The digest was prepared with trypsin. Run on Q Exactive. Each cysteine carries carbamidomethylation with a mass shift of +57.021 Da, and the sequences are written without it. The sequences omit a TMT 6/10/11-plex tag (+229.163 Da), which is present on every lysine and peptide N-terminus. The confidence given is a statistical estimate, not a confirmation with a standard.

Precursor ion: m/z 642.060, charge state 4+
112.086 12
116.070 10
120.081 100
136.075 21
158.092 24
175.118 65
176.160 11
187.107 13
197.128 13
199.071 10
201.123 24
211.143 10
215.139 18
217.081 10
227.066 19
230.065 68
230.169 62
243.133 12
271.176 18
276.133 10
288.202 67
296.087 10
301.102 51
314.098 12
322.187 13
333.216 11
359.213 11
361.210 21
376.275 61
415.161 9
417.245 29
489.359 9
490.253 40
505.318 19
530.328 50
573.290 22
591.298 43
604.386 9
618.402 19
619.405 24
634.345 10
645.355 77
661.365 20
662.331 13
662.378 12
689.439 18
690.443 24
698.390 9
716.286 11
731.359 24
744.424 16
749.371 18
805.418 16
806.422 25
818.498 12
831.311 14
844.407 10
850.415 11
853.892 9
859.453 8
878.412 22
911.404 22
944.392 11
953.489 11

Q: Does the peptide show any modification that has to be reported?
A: No, there is none to report.

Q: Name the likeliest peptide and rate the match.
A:
- METASELGREEEDDVDLELR (prob. 0.99)

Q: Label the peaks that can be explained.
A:
| m/z | ion |
|---|---|
| 175.118 | y1 |
| 288.202 | y2 |
| 417.245 | y3 |
| 530.328 | y4 |
| 645.355 | y5 |
| 744.424 | y6 |
| 859.453 | y7 |
| 844.407 | y14++ |
| 361.210 | b1 |
| 490.253 | b2 |
| 591.298 | b3 |
| 662.331 | b4 |
| 749.371 | b5 |
| 878.412 | b6 |
| 853.892 | b13++ |
| 911.404 | b14++ |
| 158.092 | y1-NH3 |
| 271.176 | y2-NH3 |
| 573.290 | b3-H2O |
| 731.359 | b5-H2O |
| 333.216 | a1 |
| 634.345 | a4 |
| 850.415 | a6 |
| 199.071 | int SE-H2O |
| 215.139 | int EL-CO |
| 217.081 | int SE |
| 243.133 | int EL |
| 112.086 | imm R-NH3 |
| 230.169 | whole tag |

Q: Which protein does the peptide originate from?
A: Pre-mRNA-splicing factor SYF1 (XAB2, Q9HCS7), residues 311 to 330.

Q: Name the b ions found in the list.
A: b1, b2, b3, b4, b5, b6, b13 and b14.

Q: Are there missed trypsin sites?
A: The missed-cleavage count is 1, with no cut after R9.